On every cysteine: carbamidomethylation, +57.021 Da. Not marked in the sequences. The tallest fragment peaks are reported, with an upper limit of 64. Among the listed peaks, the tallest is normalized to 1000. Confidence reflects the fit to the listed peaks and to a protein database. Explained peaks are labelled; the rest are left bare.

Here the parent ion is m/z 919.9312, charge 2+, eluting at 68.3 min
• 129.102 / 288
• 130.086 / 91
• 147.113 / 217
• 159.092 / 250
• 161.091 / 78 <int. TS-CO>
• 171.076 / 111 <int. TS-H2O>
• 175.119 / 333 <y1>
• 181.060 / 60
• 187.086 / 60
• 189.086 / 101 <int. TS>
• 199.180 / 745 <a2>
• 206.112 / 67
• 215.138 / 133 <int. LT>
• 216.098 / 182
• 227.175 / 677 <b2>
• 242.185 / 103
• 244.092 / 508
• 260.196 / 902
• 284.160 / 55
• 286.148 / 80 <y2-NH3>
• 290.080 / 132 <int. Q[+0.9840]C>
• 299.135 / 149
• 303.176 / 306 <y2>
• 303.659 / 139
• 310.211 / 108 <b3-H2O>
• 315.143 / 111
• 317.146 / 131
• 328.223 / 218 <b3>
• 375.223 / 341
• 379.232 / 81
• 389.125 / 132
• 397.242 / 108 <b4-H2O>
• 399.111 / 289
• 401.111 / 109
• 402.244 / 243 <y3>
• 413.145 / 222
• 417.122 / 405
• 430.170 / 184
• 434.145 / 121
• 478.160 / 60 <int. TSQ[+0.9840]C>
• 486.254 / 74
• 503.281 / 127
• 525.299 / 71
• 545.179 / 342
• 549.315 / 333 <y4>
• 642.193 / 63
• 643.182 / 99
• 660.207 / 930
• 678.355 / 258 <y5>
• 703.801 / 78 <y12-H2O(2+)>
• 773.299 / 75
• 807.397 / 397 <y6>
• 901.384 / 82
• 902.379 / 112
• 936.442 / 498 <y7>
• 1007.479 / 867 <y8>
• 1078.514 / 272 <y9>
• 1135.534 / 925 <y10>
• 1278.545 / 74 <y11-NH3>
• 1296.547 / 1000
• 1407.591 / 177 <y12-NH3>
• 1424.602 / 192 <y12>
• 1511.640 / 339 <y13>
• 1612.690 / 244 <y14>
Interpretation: LLTSQ[+0.9840]CGAAEEEFVQR, 80%

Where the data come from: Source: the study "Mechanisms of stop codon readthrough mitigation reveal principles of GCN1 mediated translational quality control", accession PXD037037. The study covers Caenorhabditis elegans and Homo sapiens. Protein digestion was performed with trypsin. The measurements used Q Exactive HF as the mass spectrometer and HCD for fragmentation.